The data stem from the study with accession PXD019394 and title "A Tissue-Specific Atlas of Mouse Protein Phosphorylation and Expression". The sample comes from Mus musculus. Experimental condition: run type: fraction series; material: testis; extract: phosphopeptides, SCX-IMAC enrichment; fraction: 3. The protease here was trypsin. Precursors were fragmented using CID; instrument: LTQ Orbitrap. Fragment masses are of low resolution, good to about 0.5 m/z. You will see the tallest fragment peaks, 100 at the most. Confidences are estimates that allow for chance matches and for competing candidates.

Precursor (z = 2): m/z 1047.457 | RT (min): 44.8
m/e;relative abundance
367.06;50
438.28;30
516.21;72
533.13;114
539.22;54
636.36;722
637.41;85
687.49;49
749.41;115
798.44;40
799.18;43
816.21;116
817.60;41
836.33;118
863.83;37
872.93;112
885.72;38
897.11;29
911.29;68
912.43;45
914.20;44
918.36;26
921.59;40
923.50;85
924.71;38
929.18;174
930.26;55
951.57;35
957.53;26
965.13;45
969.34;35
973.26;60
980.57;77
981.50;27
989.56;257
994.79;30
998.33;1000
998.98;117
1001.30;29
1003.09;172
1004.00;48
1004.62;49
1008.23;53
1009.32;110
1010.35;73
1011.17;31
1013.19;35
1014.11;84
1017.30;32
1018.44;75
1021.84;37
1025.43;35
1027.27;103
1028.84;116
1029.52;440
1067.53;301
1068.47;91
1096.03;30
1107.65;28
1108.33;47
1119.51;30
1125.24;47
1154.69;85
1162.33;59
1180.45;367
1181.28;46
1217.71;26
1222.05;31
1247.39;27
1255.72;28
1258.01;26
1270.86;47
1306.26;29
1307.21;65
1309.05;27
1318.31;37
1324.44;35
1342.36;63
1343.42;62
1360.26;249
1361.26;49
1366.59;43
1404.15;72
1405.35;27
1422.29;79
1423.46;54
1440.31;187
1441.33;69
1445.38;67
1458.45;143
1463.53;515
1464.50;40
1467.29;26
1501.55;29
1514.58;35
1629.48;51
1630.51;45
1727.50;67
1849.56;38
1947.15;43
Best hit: SFDNS(+79.97)PGELGSSSLPTAGYK, probable
Explained intensity: 57%
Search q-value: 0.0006
Source protein: Protein AF-10 (Mllt10, O54826)
Position in protein: 432-451
Observed mass: 2092.899 Da
Peak identities: {"367.06": "y3+", "438.28": "y4+", "533.13": "b5-H3PO4+", "539.22": "y5+", "636.36": "y6+", "637.41": "y6+ iso1", "749.41": "y7+", "816.21": "b8-H3PO4+", "836.33": "y8+", "872.93": "y17++", "897.11": "b8-NH3+", "914.20": "b8+", "923.50": "y9+", "929.18": "b9-H3PO4+", "930.26": "b9-H3PO4+ iso1", "998.33": "prec-H3PO4++", "1009.32": "b9-H2O+", "1027.27": "b9+", "1067.53": "y11+", "1068.47": "y11+ iso1", "1180.45": "y12+", "1181.28": "y12+ iso1", "1247.39": "b13-H3PO4+", "1360.26": "b14-H3PO4+", "1361.26": "b14-H3PO4+ iso1", "1366.59": "y14+", "1440.31": "b14-H2O+", "1458.45": "b14+", "1463.53": "y15+", "1464.50": "y15+ iso1", "1629.48": "b17-H3PO4+", "1849.56": "b19-H3PO4+"}